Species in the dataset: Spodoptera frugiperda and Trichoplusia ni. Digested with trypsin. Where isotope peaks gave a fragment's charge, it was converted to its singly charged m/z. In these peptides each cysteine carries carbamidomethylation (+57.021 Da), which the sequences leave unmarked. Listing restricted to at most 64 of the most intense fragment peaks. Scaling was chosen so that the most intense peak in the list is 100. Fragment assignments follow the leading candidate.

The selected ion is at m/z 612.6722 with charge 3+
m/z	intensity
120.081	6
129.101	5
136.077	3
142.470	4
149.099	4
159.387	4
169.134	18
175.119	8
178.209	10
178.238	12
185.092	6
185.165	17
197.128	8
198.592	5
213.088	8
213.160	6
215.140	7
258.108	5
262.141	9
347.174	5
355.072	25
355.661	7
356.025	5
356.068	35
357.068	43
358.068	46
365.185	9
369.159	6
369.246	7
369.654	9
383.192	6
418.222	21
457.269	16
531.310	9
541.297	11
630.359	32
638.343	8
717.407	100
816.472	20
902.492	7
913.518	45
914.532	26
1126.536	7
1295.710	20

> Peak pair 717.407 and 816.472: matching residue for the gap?
The interval measures 99.065 and matches valine (V), residue mass 99.068.

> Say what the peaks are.
internal PV-CO: 169.134
y1: 175.119
internal PS: 185.092
a2: 185.165
internal PV: 197.128
b2: 213.160
internal QE: 258.108
internal PPST: 383.192
y3: 418.222
y8^2: 457.269
y4: 531.310
b5: 541.297
b6: 638.343
y6: 717.407
y7: 816.472
y8: 913.518
y12: 1295.710

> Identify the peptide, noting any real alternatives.
LVQEAPPSTPVSVLGWR
Match confidence: 99%
Next best: -

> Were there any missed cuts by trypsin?
Missed sites: 0.

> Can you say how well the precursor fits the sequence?
A theoretical m/z of 612.6720 puts the error at +0.3 ppm.

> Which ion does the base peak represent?
m/z: 717.407 | Ion: y6 | Description: the last 6 residues (SVLGWR), charge 1+

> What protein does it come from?
Translation initiation factor IF-2, mitochondrial (LOC113492461, A0A7E5VBP5, Trichoplusia ni), residues 395 to 411.